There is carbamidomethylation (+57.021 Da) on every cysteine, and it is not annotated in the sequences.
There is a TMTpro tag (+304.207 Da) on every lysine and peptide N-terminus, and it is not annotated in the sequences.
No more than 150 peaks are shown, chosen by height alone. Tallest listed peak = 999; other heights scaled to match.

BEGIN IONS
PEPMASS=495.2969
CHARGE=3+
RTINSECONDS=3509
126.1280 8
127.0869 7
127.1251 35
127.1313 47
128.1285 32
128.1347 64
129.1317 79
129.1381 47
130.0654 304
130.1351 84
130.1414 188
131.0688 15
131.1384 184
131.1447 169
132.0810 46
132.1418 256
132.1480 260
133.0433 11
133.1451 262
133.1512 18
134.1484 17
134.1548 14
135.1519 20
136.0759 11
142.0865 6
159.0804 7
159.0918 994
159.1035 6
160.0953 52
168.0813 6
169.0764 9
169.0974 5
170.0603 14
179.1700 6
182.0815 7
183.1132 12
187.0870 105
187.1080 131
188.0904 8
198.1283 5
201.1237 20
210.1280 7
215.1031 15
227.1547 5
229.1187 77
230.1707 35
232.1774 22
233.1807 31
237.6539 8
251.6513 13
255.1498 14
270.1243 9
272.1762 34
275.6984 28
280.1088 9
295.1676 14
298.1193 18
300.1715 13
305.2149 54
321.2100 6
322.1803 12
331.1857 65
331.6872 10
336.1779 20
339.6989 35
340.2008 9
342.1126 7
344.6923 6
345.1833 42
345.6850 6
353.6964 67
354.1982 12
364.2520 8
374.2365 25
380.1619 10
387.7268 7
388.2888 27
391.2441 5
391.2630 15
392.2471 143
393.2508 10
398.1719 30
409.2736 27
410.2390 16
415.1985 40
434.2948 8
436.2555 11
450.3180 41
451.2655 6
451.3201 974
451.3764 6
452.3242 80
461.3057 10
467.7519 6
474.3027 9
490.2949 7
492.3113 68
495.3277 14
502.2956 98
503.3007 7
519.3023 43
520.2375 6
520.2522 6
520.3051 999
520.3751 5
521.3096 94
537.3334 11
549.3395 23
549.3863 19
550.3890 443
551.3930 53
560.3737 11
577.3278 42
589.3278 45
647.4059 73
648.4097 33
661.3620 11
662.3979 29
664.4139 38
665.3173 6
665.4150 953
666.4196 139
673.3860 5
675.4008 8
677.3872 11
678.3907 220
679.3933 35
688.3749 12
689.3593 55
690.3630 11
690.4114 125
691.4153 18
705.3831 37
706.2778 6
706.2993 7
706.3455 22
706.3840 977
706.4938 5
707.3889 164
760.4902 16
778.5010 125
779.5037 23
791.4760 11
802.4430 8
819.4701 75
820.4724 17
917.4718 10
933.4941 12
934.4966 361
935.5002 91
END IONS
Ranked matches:
* SQWLDVK (99%)
Chemical formula: C56[13C]14H112N12[15N]4O18
Monoisotopic mass: 1482.8692 Da
Share of listed intensity explained: 84%
Bond coverage: 6 of 6
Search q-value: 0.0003
Source protein: Glutathione S-transferase Mu 5 (Gstm5, P48774)
Location: 47-53
Order not shown by the fragments: none
Peak assignments:
451.3201	y1
550.3890	y2
275.6984	y2^2+
665.4150	y3
778.5010	y4
392.2471	b1
520.3051	b2
706.3840	b3
819.4701	b4
934.4966	b5
434.2948	y1-NH3
647.4059	y3-H2O
760.4902	y4-H2O
502.2956	b2-H2O
688.3749	b3-H2O
689.3593	b3-NH3
802.4430	b4-NH3
917.4718	b5-NH3
364.2520	a1
492.3113	a2
678.3907	a3
791.4760	a4
187.1080	int(DV-CO)
201.1237	int(LD-CO)
215.1031	int(DV)
229.1187	int(LD)
272.1762	int(WL-CO)
300.1715	int(WL)
415.1985	int(WLD)
159.0918	immonium W
305.2149	cleaved tag
126.1280	reporter ion
127.1251	reporter ion
127.1313	reporter ion
128.1285	reporter ion
128.1347	reporter ion
129.1317	reporter ion
129.1381	reporter ion
130.1351	reporter ion
130.1414	reporter ion
131.1384	reporter ion
131.1447	reporter ion
132.1418	reporter ion
132.1480	reporter ion
133.1451	reporter ion
133.1512	reporter ion
134.1484	reporter ion
134.1548	reporter ion
135.1519	reporter ion
160.0953	immonium W M+1
393.2508	b1 M+1
452.3242	y1 M+1
503.3007	b2-H2O M+1
521.3096	b2 M+1
551.3930	y2 M+1
648.4097	y3-H2O M+1
666.4196	y3 M+1
679.3933	a3 M+1
690.3630	b3-NH3 M+1
707.3889	b3 M+1
779.5037	y4 M+1
820.4724	b4 M+1
935.5002	b5 M+1

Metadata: The sample was prepared from Mus musculus. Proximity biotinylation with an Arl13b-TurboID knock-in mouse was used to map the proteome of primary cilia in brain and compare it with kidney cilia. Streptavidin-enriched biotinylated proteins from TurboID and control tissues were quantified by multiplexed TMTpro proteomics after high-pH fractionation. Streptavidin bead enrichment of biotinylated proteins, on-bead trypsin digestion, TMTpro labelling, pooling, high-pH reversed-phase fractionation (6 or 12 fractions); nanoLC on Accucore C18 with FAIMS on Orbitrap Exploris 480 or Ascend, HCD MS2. The sample: extract: streptavidin-enriched biotinylated proteins; fraction: fraction 7. enzyme=trypsin. Fragmentation was done with HCD.